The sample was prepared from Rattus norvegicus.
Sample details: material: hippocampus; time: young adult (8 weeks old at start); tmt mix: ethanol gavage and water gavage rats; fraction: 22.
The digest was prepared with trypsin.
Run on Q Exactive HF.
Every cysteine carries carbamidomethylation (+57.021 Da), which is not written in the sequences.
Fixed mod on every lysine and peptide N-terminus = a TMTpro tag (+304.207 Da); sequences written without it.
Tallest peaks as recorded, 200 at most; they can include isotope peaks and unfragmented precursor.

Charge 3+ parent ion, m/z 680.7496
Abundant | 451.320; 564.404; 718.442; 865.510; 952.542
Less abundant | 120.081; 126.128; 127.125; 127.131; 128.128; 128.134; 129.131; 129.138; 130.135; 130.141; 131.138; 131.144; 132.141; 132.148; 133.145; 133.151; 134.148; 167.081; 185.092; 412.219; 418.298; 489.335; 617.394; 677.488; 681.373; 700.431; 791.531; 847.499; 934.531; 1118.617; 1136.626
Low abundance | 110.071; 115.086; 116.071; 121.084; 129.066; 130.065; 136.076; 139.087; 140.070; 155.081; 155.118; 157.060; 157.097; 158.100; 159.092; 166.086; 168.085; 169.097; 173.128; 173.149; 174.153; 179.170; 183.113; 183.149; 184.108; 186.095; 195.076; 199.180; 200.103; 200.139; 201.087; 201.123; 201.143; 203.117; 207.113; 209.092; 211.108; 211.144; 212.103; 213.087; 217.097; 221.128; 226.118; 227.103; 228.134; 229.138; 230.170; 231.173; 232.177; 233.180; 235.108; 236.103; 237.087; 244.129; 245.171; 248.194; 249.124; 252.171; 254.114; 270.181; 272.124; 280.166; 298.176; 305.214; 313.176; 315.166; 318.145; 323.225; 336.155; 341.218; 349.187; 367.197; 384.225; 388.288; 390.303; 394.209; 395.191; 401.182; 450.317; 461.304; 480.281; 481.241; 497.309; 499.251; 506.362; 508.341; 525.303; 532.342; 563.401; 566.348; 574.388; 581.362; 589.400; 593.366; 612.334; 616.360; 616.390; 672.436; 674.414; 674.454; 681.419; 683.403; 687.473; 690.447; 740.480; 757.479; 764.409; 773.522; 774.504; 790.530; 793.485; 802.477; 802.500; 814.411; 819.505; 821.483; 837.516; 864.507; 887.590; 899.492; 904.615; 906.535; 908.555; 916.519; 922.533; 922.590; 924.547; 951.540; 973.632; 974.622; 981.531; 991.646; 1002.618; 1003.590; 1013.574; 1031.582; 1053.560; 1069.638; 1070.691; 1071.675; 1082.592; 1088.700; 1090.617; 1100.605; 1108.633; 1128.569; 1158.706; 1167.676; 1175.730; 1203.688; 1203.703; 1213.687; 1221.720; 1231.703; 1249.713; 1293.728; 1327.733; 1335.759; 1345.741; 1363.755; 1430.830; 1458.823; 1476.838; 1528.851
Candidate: LAQTFSPSINILK - 99%
Matched intensity: 87% | Backbone bonds with an ion: 12 of 12 | Precursor neutral mass: 2039.227 Da
Ion assignments: 451.320 y1, 564.404 y2, 677.488 y3, 791.531 y4, 904.615 y5, 991.646 y6, 1088.700 y7, 1175.730 y8, 418.298 b1, 489.335 b2, 617.394 b3, 718.442 b4, 865.510 b5, 952.542 b6, 1136.626 b8, 1249.713 b9, 1363.755 b10, 1476.838 b11, 773.522 y4-18, 774.504 y4-17, 887.590 y5-17, 973.632 y6-18, 974.622 y6-17, 1070.691 y7-18, 1071.675 y7-17, 1158.706 y8-17, 700.431 b4-18, 847.499 b5-18, 934.531 b6-18, 1031.582 b7-18, 1118.617 b8-18, 1231.703 b9-18, 1345.741 b10-18, 1458.823 b11-18, 390.303 a1, 589.400 a3, 690.447 a4, 837.516 a5, 924.547 a6, 1108.633 a8, 1221.720 a9, 1335.759 a10, 157.097 SP-28 internal, 167.081 SP-18 internal, 173.128 SI-28 internal, 183.113 SI-18 internal, 185.092 SP internal, 200.103 AQ internal, 200.139 IN-28 internal, 201.123 SI internal, 207.113 FS-28 internal, 217.097 FS-18 internal, 221.128 TF-28 internal, 228.134 IN internal, 235.108 FS internal, 249.124 TF internal, 254.114 SPS-18 internal, 272.124 SPS internal, 280.166 PSI-18 internal, 298.176 PSI internal, 315.166 SIN internal, 318.145 TFS-18 internal, 336.155 TFS internal, 341.218 INI internal, 412.219 PSIN internal, 525.303 PSINI internal, 120.081 Imm-F, 305.214 cleaved tag, 126.128 tag reporter, 127.125 tag reporter, 127.131 tag reporter, 128.128 tag reporter, 128.134 tag reporter, 129.131 tag reporter, 129.138 tag reporter, 130.135 tag reporter, 130.141 tag reporter, 131.138 tag reporter, 131.144 tag reporter, 132.141 tag reporter, 132.148 tag reporter, 133.145 tag reporter, 133.151 tag reporter, 134.148 tag reporter, 121.084 Imm-F M+1, 158.100 SP-28 internal M+1, 168.085 SP-18 internal M+1, 186.095 SP internal M+1, 201.143 IN-28 internal M+1, 229.138 IN internal M+1